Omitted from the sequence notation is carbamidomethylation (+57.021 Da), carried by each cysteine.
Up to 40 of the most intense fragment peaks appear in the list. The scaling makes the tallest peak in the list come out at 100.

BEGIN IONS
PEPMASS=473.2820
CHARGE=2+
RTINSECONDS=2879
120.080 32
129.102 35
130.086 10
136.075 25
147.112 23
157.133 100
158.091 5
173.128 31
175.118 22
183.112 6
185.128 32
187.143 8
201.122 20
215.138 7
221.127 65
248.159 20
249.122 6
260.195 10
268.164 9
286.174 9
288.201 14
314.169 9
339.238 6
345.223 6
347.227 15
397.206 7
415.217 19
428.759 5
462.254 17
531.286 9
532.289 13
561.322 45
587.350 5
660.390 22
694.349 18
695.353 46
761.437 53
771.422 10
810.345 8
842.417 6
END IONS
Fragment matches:
129.10  y1-H2O
130.09  y1-NH3
147.11  y1
157.13  a2
173.13  internal TV-CO
183.11  internal TV-H2O
185.13  b2
187.14  internal LT-CO
201.12  internal TV
215.14  internal LT
248.16  y2
268.16  b3-H2O
286.17  b3
314.17  internal VVD
347.23  y3
415.22  internal TVVD
428.76  y8-H2O²⁺
462.25  y4
561.32  y5
660.39  y6
761.44  y7
Best candidate: ALTVVDVTK (near certain, 99%)
Mods: none
Calculated mass: 944.5542 Da
Explained intensity: 61%
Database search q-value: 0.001
From protein: Titin (Ttn, A2ASS6)
Taxon: Mus musculus
Stretches of unproven order: A1-L2

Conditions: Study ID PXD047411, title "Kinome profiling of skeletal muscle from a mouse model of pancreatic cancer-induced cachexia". Organism of origin: Mus musculus. Experimental condition: strain: C57BL/6J; material: quadriceps muscle; extract: multiplexed kinase inhibitor bead enrichment. Digestion enzyme: trypsin. Note that the data were acquired on Q Exactive HF with HCD fragmentation.